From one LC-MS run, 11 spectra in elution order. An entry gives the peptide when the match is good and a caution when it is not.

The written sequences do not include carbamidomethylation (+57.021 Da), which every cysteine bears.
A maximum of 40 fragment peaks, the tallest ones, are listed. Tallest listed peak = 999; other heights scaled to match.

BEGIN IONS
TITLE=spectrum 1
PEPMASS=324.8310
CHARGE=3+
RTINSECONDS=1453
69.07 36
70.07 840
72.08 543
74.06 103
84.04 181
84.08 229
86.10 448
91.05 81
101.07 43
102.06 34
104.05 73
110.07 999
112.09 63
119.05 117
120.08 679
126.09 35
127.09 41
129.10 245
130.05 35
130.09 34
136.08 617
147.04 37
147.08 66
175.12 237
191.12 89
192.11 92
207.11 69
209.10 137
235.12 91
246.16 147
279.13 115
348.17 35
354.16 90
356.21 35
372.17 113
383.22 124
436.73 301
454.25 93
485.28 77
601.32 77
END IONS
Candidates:
1. HAYFAHAR - very high, 99%
Formula: C45H61N15O10
Monoisotopic mass: 971.4726 Da
From protein: Crooked neck-like protein 1 (Crnkl1, P63154)
Fragment annotation: 110.07 imm H, 112.09 imm R-NH3, 120.08 imm F, 136.08 imm Y, 175.12 y1, 192.11 y3^2+, 209.10 b2, 246.16 y2, 354.16 b3-H2O, 372.17 b3, 383.22 y3, 454.25 y4, 601.32 y5

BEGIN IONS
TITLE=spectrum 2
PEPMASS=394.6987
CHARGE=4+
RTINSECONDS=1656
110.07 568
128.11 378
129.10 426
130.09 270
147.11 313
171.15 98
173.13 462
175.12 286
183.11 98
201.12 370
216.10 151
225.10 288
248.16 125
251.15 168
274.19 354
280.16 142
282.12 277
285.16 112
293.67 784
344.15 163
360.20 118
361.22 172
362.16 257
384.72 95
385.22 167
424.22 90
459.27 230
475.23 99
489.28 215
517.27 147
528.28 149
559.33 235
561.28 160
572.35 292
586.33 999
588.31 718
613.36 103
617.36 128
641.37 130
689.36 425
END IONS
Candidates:
1. SHHVTCELHQVTK - high, 90%
Formula: C66H106N22O21S
Monoisotopic mass: 1574.7624 Da
Fragment annotation: 110.07 imm H, 129.10 y1-H2O, 130.09 y1-NH3, 147.11 y1, 225.10 b2, 248.16 y2, 344.15 b3-H2O, 362.16 b3

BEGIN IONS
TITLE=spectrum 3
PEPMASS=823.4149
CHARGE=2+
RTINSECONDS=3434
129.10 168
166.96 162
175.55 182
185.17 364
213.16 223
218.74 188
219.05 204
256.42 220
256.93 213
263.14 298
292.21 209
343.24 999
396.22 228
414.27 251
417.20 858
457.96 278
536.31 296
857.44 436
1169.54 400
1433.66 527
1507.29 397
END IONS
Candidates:
1. LVTGTMDAGNGGSAAPVK - low, 60%
Fragment annotation: 129.10 y1-H2O, 185.17 a2, 213.16 b2, 343.24 y3, 414.27 y4, 857.44 y10, 1433.66 y16

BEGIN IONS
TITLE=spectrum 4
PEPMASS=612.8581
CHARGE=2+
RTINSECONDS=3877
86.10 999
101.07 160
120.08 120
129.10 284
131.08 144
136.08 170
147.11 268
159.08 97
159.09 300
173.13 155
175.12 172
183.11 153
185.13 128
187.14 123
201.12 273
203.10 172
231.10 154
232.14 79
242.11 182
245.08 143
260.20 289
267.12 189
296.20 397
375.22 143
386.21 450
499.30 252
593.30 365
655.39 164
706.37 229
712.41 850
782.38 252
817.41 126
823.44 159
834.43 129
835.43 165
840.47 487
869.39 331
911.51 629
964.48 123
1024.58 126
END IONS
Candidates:
1. TVINNKAHLSK - moderate, 70%
2. LSLQDGHKAKK - very low, 5%
Fragment annotation under the best match: 86.10 imm L/I, 129.10 y1-H2O, 147.11 y1, 173.13 a2, 183.11 b2-H2O, 201.12 b2, 296.20 b3-H2O, 911.51 y8, 1024.58 y9

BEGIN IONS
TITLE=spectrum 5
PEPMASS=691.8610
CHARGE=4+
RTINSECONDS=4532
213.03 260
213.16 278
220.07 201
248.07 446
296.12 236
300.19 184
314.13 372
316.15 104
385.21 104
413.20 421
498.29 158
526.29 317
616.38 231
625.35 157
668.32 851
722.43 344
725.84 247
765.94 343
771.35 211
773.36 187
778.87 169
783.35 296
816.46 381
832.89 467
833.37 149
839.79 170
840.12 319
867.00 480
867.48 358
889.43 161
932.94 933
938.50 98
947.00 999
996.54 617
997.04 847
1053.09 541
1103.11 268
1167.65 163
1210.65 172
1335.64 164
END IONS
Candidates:
1. SCPSEVLVCTTSPDRPGPPTRPLIK - high, 90%
Formula: C118H198N34O38S2
Monoisotopic mass: 2763.4048 Da
From protein: Fibronectin type III domain-containing protein 3B (Fndc3b, Q6NWW9)
Fragment annotation: 220.07 a2, 248.07 b2, 296.12 internal PSE-H2O, 314.13 internal PSE, 316.15 internal SEV, 413.20 internal PSEV, 526.29 internal PSEVL, 616.38 y11^2+, 625.35 internal PSEVLV, 722.43 y13^2+, 765.94 y14^2+, 773.36 b7, 816.46 y15^2+, 839.79 y23^3+, 840.12 y23^3+ isotope, 867.00 y16^2+, 947.00 y17^2+, 996.54 y18^2+, 997.04 y18^2+ isotope, 1053.09 y19^2+, 1210.65 y22^2+

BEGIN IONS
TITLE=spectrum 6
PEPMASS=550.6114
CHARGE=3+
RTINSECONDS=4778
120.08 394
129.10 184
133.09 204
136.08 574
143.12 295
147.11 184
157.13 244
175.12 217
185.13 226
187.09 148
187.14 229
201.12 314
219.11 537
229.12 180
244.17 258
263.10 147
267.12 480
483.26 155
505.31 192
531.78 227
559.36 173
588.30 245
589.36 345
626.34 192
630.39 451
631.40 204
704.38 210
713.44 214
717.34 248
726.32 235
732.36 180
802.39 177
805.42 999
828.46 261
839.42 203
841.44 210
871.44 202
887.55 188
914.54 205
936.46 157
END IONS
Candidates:
1. LTYHGFTLEDAASPK - high, 90%
Formula: C75H112N18O24
Monoisotopic mass: 1648.8097 Da
From protein: TGF-beta receptor type-2 (Tgfbr2, Q62312)
Fragment annotation: 120.08 imm F, 129.10 y1-H2O, 136.08 imm Y, 147.11 y1, 187.14 a2, 244.17 y2, 588.30 y6, 717.34 y7, 802.39 b7-H2O

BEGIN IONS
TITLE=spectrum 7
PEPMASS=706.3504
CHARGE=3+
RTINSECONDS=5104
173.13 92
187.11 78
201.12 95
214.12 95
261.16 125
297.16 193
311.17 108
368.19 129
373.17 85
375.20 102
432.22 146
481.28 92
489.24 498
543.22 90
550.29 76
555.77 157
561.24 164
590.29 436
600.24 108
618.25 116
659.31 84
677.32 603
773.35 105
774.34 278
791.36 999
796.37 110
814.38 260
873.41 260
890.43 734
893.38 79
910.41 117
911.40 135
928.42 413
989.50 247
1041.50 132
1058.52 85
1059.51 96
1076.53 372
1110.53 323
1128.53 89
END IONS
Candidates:
1. LSGDGMGPVNISVVNSTGGNGGK - very high, 99%
Formula: C86H145N27O33S
Monoisotopic mass: 2116.0219 Da
From protein: Keratin, type II cytoskeletal 7 (Krt7, Q9DCV7)
Fragment annotation: 173.13 a2, 187.11 y2-NH3, 201.12 b2, 214.12 internal VN, 261.16 y3, 311.17 internal PVN, 368.19 internal GPVN, 373.17 b4, 375.20 y4, 432.22 y5, 489.24 y6, 543.22 b6-H2O, 561.24 b6, 590.29 y7, 600.24 b7-H2O, 618.25 b7, 659.31 y8-H2O, 677.32 y8, 773.35 y9-H2O, 774.34 y9-NH3, 791.36 y9, 796.37 b9-H2O, 814.38 b9, 873.41 y10-NH3, 890.43 y10, 910.41 b10-H2O, 911.40 b10-NH3, 928.42 b10, 989.50 y11, 1041.50 b11, 1058.52 y12-H2O, 1059.51 y12-NH3, 1076.53 y12, 1110.53 b12-H2O, 1128.53 b12

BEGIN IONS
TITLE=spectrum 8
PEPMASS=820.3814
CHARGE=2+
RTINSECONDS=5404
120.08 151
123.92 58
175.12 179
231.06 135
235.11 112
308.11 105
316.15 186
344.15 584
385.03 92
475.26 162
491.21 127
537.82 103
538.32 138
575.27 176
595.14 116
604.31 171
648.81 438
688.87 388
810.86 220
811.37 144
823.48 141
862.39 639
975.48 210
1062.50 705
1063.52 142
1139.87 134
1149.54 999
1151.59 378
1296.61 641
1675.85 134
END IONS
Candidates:
1. DDIFSSLEEEGKDR - very high, 99%
Formula: C68H106N18O29
Monoisotopic mass: 1638.7373 Da
From protein: Emerin (Emd, O08579)
Fragment annotation: 120.08 imm F, 175.12 y1, 231.06 b2, 235.11 internal FS, 316.15 a3, 344.15 b3, 475.26 y4, 491.21 b4, 575.27 y10^2+, 604.31 y5, 648.81 y11^2+, 811.37 parent-H2O^2+, 862.39 y7, 975.48 y8, 1149.54 y10, 1296.61 y11

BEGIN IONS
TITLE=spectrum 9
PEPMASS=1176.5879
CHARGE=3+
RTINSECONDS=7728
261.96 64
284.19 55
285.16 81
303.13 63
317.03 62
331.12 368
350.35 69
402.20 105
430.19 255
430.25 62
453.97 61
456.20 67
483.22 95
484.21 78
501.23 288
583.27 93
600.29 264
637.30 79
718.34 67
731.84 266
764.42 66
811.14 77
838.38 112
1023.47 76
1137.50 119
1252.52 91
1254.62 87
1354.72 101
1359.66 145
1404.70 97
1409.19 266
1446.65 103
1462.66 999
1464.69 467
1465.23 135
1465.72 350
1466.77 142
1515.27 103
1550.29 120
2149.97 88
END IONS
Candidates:
1. SENVAVLVDEPLIHATTYIPLDNANSNLMMDK - high, 90%
Formula: C153H247N39O52S2
Monoisotopic mass: 3526.7324 Da
From protein: Kinectin 1 (Ktn1, F8VQC7)
Fragment annotation: 284.19 internal AVL, 285.16 internal NVA, 303.13 a3, 331.12 b3, 402.20 a4, 430.19 b4, 483.22 b5-H2O, 484.21 b5-NH3, 501.23 b5, 583.27 b6-NH3, 600.29 b6, 637.30 y5, 731.84 y13^2+, 838.38 y7, 1137.50 y10, 1252.52 y11, 1462.66 y13

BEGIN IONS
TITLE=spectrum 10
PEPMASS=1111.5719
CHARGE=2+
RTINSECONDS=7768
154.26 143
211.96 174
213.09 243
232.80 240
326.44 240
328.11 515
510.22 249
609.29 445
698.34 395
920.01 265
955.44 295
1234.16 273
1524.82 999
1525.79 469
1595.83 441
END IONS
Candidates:
1. DPDVTVAPVFLLGESSVEYGK - high, 90%
Formula: C101H156N22O34
Monoisotopic mass: 2221.1154 Da
From protein: Fatty acid desaturase 3 (Fads3, Q9JJE7)
Fragment annotation: 213.09 b2, 328.11 b3, 510.22 b5-H2O, 609.29 b6-H2O, 698.34 b7, 955.44 y9, 1595.83 y15

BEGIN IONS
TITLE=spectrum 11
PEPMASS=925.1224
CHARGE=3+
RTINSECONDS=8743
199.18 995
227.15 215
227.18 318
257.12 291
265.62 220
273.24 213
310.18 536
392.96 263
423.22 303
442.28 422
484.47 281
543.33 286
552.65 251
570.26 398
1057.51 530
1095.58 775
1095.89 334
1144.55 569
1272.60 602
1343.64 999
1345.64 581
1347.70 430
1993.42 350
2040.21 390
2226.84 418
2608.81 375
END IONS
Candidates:
1. LIFGVDDESVQQVAQSMGTVVMEYK - high, 90%
Formula: C121H193N29O41S2
Monoisotopic mass: 2772.3350 Da
Fragment annotation: 199.18 a2, 227.18 b2, 257.12 internal QQ, 310.18 y2, 570.26 y4, 1057.51 y9, 1144.55 y10, 1272.60 y11, 1343.64 y12

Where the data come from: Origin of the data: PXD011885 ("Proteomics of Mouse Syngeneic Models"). organism=Mus musculus. Ten commonly used mouse syngeneic tumor models were characterised by proteomics, alongside genomics and transcriptomics, to compare them with human tumors for immuno-oncology model selection. Cells grown in vitro and tumors grown in immunocompetent strain-matched mice were split into membrane-enriched and soluble fractions. These runs are membrane fractions, one per model. Lysis in 100 mM sodium carbonate; 20,000 g pellet as membrane fraction solubilised in RIPA; FASP digestion with trypsin/LysC; nano-LC C18 EASY-Spray column on Q Exactive, label-free (LFQ). The sample: strain: 4T1; tumor type: breast cancer; extract: membrane-enriched fraction. Enzymatic digestion was performed using trypsin. The mass spectrometer used was Q Exactive, with HCD as the fragmentation method.